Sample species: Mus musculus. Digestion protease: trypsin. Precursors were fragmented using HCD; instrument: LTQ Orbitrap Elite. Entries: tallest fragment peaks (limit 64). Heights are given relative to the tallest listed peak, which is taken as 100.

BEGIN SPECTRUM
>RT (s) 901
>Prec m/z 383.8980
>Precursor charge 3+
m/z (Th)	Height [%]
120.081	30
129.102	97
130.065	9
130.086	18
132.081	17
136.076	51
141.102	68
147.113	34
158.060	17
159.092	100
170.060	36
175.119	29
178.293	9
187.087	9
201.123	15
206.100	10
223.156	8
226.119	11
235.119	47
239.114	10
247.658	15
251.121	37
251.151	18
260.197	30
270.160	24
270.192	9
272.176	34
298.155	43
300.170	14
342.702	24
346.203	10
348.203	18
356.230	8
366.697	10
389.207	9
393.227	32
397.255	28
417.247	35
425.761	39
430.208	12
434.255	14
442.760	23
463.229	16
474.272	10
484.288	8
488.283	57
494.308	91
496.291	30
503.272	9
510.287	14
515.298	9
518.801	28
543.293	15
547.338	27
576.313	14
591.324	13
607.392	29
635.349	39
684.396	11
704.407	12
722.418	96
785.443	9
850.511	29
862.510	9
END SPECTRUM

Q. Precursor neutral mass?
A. In daltons, 1148.672, from (m/z − 1.00728) × 3.

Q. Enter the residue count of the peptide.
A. A total of 9 residues.

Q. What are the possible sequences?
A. IWKDLPHLK
Confidence: 99%

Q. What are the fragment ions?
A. 129.10 [y1-H2O] | 130.09 [y1-NH3] | 147.11 [y1] | 159.09 [imm W] | 247.66 [y4++] | 260.20 [y2] | 272.18 [a2] | 300.17 [b2] | 346.20 [y8+++] | 348.20 [internal LPH] | 397.26 [y3] | 417.25 [y7-NH3++] | 425.76 [y7++] | 430.21 [internal WKD] | 463.23 [internal DLPH] | 494.31 [y4] | 510.29 [y8-NH3++] | 515.30 [a4] | 518.80 [y8++] | 543.29 [b4] | 607.39 [y5] | 704.41 [y6-H2O] | 722.42 [y6] | 850.51 [y7]